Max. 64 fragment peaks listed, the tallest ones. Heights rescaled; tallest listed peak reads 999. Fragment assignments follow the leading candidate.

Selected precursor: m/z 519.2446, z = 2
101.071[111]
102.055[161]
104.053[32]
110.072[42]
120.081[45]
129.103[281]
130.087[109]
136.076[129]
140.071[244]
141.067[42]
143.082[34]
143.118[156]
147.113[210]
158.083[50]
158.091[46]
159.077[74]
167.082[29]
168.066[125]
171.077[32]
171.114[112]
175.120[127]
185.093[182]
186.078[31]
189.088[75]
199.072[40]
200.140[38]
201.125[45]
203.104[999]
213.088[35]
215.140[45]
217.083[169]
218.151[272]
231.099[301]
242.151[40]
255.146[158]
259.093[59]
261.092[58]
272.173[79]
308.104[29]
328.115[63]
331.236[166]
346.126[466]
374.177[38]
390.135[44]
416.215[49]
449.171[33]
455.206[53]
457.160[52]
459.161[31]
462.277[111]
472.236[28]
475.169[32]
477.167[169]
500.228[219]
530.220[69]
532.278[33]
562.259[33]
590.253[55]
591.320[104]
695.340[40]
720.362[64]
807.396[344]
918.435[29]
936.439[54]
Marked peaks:
147.113: y1
218.151: y2
331.236: y3
462.277: y4
591.320: y5
720.362: y6
807.396: y7
936.439: y8
231.099: b2
129.103: y1-H2O
130.087: y1-NH3
200.140: y2-H2O
201.125: y2-NH3
918.435: y8-H2O
213.088: b2-H2O
203.104: a2
328.115: internal ESE-H2O
346.126: internal ESE
374.177: internal EML
390.135: internal EEM
475.169: internal ESEE
477.167: internal SEEM
102.055: immonium E
104.053: immonium M
Ranking:
* TESEEMLAK 0.99
Monoisotopic mass: 1036.4747 Da; Explained intensity: 58%; Bond coverage: 8 of 8; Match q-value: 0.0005

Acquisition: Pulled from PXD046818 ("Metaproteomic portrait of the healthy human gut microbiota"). Sample details: organism: human gut metagenome; material: feces; clinical group: healthy. Enzymatic digestion was performed using trypsin. Acquisition details: instrument orbitrap, fragmentation HCD.